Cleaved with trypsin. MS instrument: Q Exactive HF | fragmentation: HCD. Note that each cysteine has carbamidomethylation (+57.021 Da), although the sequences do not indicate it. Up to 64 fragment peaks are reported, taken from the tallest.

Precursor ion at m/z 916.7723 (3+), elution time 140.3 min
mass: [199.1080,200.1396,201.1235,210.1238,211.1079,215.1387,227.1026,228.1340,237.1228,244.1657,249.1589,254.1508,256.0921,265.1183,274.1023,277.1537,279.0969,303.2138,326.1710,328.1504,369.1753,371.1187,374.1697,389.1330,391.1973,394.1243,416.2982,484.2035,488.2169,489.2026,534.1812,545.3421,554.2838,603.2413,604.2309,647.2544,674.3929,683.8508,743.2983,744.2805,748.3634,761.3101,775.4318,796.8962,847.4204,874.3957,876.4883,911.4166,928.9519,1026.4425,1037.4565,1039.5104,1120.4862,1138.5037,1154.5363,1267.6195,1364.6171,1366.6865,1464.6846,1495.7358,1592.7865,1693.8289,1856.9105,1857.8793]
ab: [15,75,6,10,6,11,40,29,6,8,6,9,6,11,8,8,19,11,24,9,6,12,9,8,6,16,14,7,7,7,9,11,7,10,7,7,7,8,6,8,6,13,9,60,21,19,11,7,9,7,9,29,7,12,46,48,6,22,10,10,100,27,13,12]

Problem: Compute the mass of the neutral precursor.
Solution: 2747.295 Da, obtained as 3 × (m/z − 1.00728).

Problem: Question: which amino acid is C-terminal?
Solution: Lysine, i.e. K.

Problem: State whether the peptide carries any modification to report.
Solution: Yes (dioxidation on M16).

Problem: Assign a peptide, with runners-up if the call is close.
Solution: QVYDDGTLYTPEVLDM[+31.9898]TTEELRK
Match probability: 90%

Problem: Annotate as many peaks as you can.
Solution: 199.1080 internal-TP, 200.1396 a2, 210.1238 b2-H2O, 211.1079 b2-NH3, 215.1387 internal-TL, 227.1026 internal-PE, 228.1340 b2, 237.1228 internal-YT-CO, 249.1589 internal-LY-CO, 256.0921 internal-DGT-H2O, 265.1183 internal-YT, 274.1023 internal-DGT, 277.1537 internal-LY, 279.0969 internal-YD, 303.2138 y2, 326.1710 internal-PEV, 328.1504 internal-TPE, 374.1697 b3-NH3, 389.1330 internal-DDGT, 391.1973 b3, 394.1243 internal-YDD, 416.2982 y3, 488.2169 b4-H2O, 489.2026 b4-NH3, 545.3421 y4, 554.2838 internal-PEVLD, 603.2413 b5-H2O, 604.2309 b5-NH3, 683.8508 y11++, 748.3634 y12++, 761.3101 b7-H2O, 775.4318 y6, 796.8962 y13++, 847.4204 y14++, 874.3957 b8-H2O, 876.4883 y7, 928.9519 y15++, 1037.4565 b9-H2O, 1039.5104 y8, 1138.5037 b10-H2O, 1154.5363 y9, 1267.6195 y10, 1364.6171 b12-H2O, 1366.6865 y11, 1495.7358 y12, 1592.7865 y13, 1693.8289 y14, 1856.9105 y15

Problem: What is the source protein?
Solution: Large ribosomal subunit protein uL10 (rplp-0, Q93572, Caenorhabditis elegans), residues 191 to 213.

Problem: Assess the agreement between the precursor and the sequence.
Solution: With a calculated m/z of 916.7689, the error comes to +3.8 ppm.

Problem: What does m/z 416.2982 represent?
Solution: The ion observed at m/z 416.2982 is y3. It represents the last 3 residues (LRK), charge 1+.